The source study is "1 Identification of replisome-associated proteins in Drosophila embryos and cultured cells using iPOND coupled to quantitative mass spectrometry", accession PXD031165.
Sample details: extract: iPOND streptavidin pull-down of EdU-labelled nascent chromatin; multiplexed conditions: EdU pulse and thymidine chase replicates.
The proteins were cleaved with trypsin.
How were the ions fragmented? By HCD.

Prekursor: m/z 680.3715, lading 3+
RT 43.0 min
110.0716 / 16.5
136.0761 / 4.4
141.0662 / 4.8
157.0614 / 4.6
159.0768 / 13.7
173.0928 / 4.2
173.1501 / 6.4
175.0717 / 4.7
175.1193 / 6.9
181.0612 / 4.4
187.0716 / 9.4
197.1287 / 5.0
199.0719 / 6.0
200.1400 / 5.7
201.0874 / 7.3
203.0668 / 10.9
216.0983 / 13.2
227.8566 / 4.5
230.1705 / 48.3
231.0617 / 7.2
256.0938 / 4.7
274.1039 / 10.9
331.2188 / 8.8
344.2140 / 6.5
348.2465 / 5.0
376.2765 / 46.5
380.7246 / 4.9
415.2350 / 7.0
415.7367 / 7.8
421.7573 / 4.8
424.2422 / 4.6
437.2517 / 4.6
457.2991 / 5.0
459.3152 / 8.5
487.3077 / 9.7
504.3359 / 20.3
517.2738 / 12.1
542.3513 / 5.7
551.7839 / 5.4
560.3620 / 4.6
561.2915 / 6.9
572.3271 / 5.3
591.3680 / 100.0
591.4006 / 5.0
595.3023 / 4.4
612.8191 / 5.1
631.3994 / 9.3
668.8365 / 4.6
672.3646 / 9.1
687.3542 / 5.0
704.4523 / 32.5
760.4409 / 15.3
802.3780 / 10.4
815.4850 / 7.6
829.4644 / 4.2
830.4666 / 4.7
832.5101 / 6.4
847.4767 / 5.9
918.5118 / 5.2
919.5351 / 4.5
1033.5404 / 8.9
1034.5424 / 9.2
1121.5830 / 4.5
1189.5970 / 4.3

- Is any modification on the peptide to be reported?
  Yes, the peptide carries a TMT 6/10/11-plex tag on K2 and a TMT 6/10/11-plex tag on K15.

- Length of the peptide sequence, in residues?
  Its length is 15 residues.

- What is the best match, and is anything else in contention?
  TK(+229.16)TAESADSSQISQK(+229.16)
P(correct): 99%

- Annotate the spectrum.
  376.2765 [y1] | 504.3359 [y2] | 591.3680 [y3] | 704.4523 [y4] | 832.5101 [y5] | 919.5351 [y6] | 459.3152 [b2] | 560.3620 [b3] | 631.3994 [b4] | 760.4409 [b5] | 380.7246 [b5++] | 847.4767 [b6] | 424.2422 [b6++] | 918.5118 [b7] | 1033.5404 [b8] | 517.2738 [b8++] | 487.3077 [y2-NH3] | 344.2140 [y4-NH3++] | 815.4850 [y5-NH3] | 542.3513 [b3-H2O] | 829.4644 [b6-H2O] | 415.2350 [b6-H2O++] | 551.7839 [b9-H2O++] | 1189.5970 [b10-H2O] | 595.3023 [b10-H2O++] | 141.0662 [internal SA-H2O] | 157.0614 [internal SS-H2O] | 159.0768 [internal SA] | 173.0928 [internal TA] | 175.0717 [internal SS] | 187.0716 [internal AD] | 201.0874 [internal AE] | 203.0668 [internal DS] | 216.0983 [internal SQ] | 256.0938 [internal SAD-H2O] | 274.1039 [internal SAD] | 230.1705 [cleaved tag] | 1034.5424 [b8 13C]

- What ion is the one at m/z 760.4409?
  m/z 760.4409 corresponds to b5, i.e. the first 5 residues (TKTAE), charge 1+.

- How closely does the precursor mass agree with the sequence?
  A theoretical m/z of 680.3722 puts the error at -1.0 ppm.